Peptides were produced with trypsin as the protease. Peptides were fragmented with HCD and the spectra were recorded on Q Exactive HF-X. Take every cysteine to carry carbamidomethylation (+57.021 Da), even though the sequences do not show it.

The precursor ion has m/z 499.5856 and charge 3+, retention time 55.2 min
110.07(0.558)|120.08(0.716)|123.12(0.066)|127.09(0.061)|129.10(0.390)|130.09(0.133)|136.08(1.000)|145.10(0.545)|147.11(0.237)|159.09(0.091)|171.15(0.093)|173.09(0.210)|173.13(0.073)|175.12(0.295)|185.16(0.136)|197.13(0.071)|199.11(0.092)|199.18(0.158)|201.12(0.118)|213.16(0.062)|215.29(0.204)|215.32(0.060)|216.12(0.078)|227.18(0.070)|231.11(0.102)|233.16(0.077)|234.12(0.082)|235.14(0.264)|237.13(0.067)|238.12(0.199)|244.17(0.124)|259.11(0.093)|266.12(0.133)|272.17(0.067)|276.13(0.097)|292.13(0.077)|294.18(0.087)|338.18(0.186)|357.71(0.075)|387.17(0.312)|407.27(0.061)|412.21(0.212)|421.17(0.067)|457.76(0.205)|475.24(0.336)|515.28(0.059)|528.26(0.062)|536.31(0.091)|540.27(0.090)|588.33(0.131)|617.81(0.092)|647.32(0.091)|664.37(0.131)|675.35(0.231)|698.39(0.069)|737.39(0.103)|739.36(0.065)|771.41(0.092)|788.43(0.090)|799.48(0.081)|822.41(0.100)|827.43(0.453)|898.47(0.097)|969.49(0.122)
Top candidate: YVHQFFSIHYR
Estimated probability: 99%
Chemical formula: C73H97N19O16; Theoretical neutral mass: 1495.7361 Da; Mass error: -0.7 ppm; Matched intensity: 47%; Backbone bonds with an ion: 7 of 10; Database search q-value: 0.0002; Precursor neutral mass: 1495.735 Da; Order not fixed by the main ion series: Y1-V2, H3-Q4
Fragment ions: 175.12 y1 | 338.18 y2 | 475.24 y3 | 238.12 y3²⁺ | 588.33 y4 | 675.35 y5 | 969.49 y7 | 617.81 y9²⁺ | 412.21 y9³⁺ | 528.26 b4 | 540.27 y8-H2O²⁺ | 235.14 a2 | 173.13 int SI-CO | 201.12 int SI | 237.13 int VH | 266.12 int HQ | 276.13 int QF | 110.07 H immonium | 120.08 F immonium | 136.08 Y immonium